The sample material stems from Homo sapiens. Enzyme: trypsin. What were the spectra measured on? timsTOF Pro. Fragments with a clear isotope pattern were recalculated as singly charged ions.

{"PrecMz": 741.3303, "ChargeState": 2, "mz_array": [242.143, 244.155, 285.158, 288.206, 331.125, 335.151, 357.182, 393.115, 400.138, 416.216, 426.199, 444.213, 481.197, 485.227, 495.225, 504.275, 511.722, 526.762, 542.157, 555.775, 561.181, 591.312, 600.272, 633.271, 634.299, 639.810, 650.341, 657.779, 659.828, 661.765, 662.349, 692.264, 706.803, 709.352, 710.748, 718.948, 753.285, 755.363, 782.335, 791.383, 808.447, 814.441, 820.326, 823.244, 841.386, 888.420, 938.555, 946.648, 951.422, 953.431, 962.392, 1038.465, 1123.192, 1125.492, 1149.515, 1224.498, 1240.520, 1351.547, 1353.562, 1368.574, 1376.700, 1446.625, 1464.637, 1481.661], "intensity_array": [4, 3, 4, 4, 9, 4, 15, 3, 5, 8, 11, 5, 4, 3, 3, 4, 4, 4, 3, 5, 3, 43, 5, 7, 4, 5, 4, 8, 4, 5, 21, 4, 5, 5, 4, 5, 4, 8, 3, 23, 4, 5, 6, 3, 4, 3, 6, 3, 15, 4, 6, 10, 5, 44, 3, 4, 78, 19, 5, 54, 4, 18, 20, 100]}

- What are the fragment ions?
  288.206 [y2], 504.275 [y4], 591.312 [y5], 662.349 [y6], 791.383 [y7], 951.422 [y8], 1038.465 [y9], 1125.492 [y10], 1240.520 [y11], 1368.574 [y12], 357.182 [b3], 444.213 [b4], 820.326 [b7], 1351.547 [y12-NH3], 426.199 [b4-H2O], 416.216 [a4], 1481.661 [precursor], 331.125 [internal QDS]

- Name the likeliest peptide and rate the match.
  IQDSSC[+57.0215]EASSELR
Probability correct: 99%